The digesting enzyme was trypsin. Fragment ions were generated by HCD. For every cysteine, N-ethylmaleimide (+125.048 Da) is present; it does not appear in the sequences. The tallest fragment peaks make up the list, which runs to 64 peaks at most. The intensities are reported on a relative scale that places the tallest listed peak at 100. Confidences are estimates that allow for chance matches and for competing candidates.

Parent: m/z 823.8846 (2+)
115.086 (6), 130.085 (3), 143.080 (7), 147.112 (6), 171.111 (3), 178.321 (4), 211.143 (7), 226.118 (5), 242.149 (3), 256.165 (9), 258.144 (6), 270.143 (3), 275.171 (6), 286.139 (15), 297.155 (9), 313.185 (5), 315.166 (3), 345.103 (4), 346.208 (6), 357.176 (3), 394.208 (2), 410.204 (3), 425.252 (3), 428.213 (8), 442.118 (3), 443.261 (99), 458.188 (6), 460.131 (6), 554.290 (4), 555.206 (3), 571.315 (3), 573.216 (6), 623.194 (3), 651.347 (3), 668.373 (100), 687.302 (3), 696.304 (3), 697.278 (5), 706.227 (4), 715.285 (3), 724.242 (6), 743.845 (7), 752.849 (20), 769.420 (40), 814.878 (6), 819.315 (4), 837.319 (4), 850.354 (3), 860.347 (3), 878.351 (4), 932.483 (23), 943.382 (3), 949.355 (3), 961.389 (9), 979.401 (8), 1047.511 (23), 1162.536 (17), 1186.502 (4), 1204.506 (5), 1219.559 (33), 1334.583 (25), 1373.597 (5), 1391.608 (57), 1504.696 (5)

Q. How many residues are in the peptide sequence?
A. The peptide has 16 residues.

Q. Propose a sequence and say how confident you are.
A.
  AALGDGDDYTPQPAQK, near certain, 99%

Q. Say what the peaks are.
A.
147.112,y(1)
275.171,y(2)
346.208,y(3)
443.261,y(4)
571.315,y(5)
668.373,y(6)
769.420,y(7)
932.483,y(8)
1047.511,y(9)
1162.536,y(10)
1219.559,y(11)
1334.583,y(12)
1391.608,y(13)
696.304,y(13)++
1504.696,y(14)
752.849,y(14)++
143.080,b(2)
256.165,b(3)
313.185,b(4)
428.213,b(5)
715.285,b(8)
878.351,b(9)
979.401,b(10)
1204.506,b(12)
130.085,y(1)-NH3
258.144,y(2)-NH3
425.252,y(4)-H2O
554.290,y(5)-NH3
651.347,y(6)-NH3
1373.597,y(13)-H2O
687.302,y(13)-H2O++
743.845,y(14)-H2O++
410.204,b(5)-H2O
697.278,b(8)-H2O
860.347,b(9)-H2O
961.389,b(10)-H2O
1186.502,b(12)-H2O
115.086,a(2)
850.354,a(9)
814.878,prec-H2O++
171.111,int. LG
226.118,int. PQ
242.149,int. ALG
286.139,int. LGD
297.155,int. QPA
345.103,int. GDGD
357.176,int. ALGD
394.208,int. PQPA

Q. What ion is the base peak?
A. At m/z 668.373 the ion is y(6), which denotes the last 6 residues (PQPAQK), charge 1+.

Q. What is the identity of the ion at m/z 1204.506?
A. The ion observed at m/z 1204.506 is b(12). It represents the first 12 residues (AALGDGDDYTPQ), charge 1+.

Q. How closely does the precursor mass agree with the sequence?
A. Theoretical m/z = 823.8865, thus error = -2.3 ppm.

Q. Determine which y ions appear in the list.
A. y1, y2, y3, y4, y5, y6, y7, y8, y9, y10, y11, y12, y13 and y14.